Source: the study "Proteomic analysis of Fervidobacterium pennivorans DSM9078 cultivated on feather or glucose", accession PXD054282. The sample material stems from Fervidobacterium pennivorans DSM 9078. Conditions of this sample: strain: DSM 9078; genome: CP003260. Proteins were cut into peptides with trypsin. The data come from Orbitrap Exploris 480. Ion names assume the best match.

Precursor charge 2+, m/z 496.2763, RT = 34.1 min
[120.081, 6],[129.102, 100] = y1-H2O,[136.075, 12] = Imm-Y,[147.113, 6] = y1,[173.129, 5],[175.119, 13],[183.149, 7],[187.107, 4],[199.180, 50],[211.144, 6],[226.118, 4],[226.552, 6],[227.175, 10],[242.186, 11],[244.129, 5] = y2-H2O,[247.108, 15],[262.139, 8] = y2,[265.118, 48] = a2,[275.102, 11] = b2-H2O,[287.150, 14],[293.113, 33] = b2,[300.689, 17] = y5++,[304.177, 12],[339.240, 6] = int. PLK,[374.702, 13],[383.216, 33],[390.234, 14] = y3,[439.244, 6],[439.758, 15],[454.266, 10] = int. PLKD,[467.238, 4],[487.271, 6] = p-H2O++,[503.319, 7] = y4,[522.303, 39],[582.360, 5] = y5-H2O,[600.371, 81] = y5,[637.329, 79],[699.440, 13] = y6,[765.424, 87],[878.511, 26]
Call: EYVPLKDK - 99%
Calculated monoisotopic mass: 990.5386 Da | Error: -0.6 ppm | Intensity explained: 45% | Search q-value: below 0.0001 | Neutral mass: 990.538 Da